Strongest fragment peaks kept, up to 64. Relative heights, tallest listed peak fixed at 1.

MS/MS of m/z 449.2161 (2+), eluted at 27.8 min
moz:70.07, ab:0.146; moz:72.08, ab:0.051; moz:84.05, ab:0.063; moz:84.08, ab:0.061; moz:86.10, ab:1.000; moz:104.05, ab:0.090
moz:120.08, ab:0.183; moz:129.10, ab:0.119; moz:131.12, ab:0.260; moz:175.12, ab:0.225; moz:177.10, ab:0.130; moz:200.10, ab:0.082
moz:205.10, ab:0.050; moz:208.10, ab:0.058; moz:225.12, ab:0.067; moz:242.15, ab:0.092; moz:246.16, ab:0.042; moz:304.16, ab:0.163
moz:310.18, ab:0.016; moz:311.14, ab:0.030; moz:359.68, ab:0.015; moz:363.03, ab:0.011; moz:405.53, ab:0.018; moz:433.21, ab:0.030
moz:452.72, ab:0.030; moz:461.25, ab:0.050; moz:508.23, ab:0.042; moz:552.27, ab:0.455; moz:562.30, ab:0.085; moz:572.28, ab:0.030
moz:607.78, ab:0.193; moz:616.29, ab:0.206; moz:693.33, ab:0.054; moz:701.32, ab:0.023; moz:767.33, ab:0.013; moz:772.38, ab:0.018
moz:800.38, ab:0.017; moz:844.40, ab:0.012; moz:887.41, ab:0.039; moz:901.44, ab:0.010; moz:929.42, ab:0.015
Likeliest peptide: GFMTGTQR
Chance of being right: 0.95
Lower-ranked matches: none close
Molecular formula: C37H60N12O12S | Theoretical neutral mass: 896.4174 Da | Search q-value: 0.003 | Protein: AT-rich interaction domain 1B (Arid1b, A0A338P6U8) | Protein's organism: Mus musculus | Precursor neutral mass: 896.418 Da
Assigned peaks:
moz:70.07, ab:0.146, label:?; moz:72.08, ab:0.051, label:?; moz:84.05, ab:0.063, label:immonium Q-NH3; moz:84.08, ab:0.061, label:?; moz:86.10, ab:1.000, label:?; moz:104.05, ab:0.090, label:immonium M
moz:120.08, ab:0.183, label:immonium F; moz:129.10, ab:0.119, label:?; moz:131.12, ab:0.260, label:?; moz:175.12, ab:0.225, label:y1; moz:177.10, ab:0.130, label:a2; moz:200.10, ab:0.082, label:?
moz:205.10, ab:0.050, label:b2; moz:208.10, ab:0.058, label:?; moz:225.12, ab:0.067, label:?; moz:242.15, ab:0.092, label:?; moz:246.16, ab:0.042, label:?; moz:304.16, ab:0.163, label:?
moz:310.18, ab:0.016, label:?; moz:311.14, ab:0.030, label:?; moz:359.68, ab:0.015, label:?; moz:363.03, ab:0.011, label:?; moz:405.53, ab:0.018, label:?; moz:433.21, ab:0.030, label:?
moz:452.72, ab:0.030, label:?; moz:461.25, ab:0.050, label:y4; moz:508.23, ab:0.042, label:?; moz:552.27, ab:0.455, label:?; moz:562.30, ab:0.085, label:y5; moz:572.28, ab:0.030, label:?
moz:607.78, ab:0.193, label:?; moz:616.29, ab:0.206, label:?; moz:693.33, ab:0.054, label:y6; moz:701.32, ab:0.023, label:?; moz:767.33, ab:0.013, label:?; moz:772.38, ab:0.018, label:?
moz:800.38, ab:0.017, label:?; moz:844.40, ab:0.012, label:?; moz:887.41, ab:0.039, label:?; moz:901.44, ab:0.010, label:?; moz:929.42, ab:0.015, label:?

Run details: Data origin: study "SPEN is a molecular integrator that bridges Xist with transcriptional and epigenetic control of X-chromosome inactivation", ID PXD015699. Organism of origin: Mus musculus. Sample conditions: material: nuclear extract; extract: GFP-trap immunoprecipitate. Digestion of the proteins employed trypsin. Data were collected with HCD fragmentation on Q Exactive HF-X.